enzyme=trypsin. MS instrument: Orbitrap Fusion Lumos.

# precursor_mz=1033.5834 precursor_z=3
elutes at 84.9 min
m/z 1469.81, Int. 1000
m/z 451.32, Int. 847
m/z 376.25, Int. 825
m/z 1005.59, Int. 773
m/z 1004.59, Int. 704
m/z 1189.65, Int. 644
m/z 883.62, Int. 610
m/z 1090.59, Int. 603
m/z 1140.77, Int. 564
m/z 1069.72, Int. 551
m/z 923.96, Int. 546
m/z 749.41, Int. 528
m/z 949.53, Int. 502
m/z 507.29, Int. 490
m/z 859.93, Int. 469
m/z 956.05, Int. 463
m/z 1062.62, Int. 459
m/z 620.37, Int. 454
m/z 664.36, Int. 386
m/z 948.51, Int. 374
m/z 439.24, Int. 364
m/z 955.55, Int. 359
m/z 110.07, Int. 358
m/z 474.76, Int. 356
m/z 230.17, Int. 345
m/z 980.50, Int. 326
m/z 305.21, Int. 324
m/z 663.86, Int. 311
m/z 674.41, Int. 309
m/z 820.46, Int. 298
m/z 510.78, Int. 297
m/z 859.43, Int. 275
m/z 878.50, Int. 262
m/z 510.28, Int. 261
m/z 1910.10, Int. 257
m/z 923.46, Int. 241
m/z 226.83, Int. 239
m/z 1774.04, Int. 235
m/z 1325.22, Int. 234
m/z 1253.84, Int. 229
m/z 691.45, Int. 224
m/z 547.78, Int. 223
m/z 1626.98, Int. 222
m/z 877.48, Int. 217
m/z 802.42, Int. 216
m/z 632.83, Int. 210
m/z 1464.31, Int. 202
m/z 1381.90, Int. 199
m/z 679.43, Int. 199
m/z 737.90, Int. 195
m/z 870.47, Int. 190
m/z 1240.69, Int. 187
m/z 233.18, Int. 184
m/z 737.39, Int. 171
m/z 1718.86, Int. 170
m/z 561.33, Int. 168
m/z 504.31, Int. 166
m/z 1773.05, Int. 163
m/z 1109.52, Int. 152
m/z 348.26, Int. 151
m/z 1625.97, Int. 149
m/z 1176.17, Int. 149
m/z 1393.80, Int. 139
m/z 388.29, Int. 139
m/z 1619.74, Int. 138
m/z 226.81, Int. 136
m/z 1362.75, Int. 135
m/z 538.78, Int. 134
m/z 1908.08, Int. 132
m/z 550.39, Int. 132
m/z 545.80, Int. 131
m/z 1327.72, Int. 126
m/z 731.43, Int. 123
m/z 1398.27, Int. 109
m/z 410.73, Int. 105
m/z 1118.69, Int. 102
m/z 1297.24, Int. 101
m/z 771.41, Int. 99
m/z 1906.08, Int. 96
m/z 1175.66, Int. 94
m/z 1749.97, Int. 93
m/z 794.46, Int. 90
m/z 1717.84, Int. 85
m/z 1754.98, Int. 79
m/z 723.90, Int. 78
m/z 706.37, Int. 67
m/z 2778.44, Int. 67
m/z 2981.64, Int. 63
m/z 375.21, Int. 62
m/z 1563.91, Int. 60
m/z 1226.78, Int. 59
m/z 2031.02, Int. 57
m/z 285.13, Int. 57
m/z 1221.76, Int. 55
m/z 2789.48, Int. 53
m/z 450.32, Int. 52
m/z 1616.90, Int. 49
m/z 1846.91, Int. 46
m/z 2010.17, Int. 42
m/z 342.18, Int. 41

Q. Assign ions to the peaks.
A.
451.32  y1
883.62  y2
1069.72  y4
1253.84  y6
1381.90  y7
691.45  y7^2
1625.97  y9
1773.05  y10
1910.10  y11
955.55  y11^2
1175.66  y17^2
376.25  b1
507.29  b2
620.37  b3
749.41  b4
820.46  b5
877.48  b6
948.51  b7
1090.59  b9
1189.65  b10
663.86  b11^2
737.39  b12^2
1717.84  b14
859.43  b14^2
923.46  b15^2
348.26  a1
285.13  int HF
110.07  Imm-H
305.21  cleaved tag
664.36  b11^2 M+1
737.90  b12^2 M+1
859.93  b14^2 M+1
956.05  y11^2 M+1
1626.98  y9 M+1
1718.86  b14 M+1
1774.04  y10 M+1

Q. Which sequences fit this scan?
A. [TMTpro]-AMIEAGAAAVHFEDQLASVK[TMTpro]K[TMTpro]
Conf.: 0.99